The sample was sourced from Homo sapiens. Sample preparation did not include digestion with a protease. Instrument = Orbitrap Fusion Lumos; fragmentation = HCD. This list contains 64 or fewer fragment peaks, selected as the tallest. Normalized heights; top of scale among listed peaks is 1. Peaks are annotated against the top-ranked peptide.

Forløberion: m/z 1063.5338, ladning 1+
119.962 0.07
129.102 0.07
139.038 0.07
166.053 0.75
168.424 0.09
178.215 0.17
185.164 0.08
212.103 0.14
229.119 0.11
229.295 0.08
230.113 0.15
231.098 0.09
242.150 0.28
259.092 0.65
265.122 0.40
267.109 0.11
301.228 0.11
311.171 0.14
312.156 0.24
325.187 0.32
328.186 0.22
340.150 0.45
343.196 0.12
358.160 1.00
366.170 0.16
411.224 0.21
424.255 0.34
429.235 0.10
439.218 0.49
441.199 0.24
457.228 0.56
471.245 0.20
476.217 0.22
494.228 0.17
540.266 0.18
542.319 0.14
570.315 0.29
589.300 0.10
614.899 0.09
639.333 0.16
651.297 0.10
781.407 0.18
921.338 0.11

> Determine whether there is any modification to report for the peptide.
Yes, the peptide is modified: oxidation on M9.

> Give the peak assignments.
166.05 = y1 +M(ox), 265.12 = y2 +V, 366.17 = y3 +T, 494.23 = y4 +Q, 259.09 = b2 +EE, 358.16 = b3 +V, 457.23 = b4 +V, 570.32 = b5 +L, 476.22 = y4-H2O, 589.30 = y5-H2O, 439.22 = b4-H2O, 781.41 = b7-H2O, 231.10 = a2, 429.24 = a4, 542.32 = a5, 212.10 = internal-QT-H2O, 229.12 = internal-EV, 230.11 = internal-QT, 242.15 = internal-LQ, 325.19 = internal-LQT-H2O, 328.19 = internal-EVV, 343.20 = internal-LQT

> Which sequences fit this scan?
EEVVLQTVM(ox)
Confidence in the match: high, 99%

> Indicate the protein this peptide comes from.
Protein Niban 2 (NIBAN2, Q96TA1), residues 538 to 546.

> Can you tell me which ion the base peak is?
m/z 358.160 is due to b3, that is, the first 3 residues (EEV), charge 1+.

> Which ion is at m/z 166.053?
The ion y1 accounts for m/z 166.053: the last residue (M), charge 1+.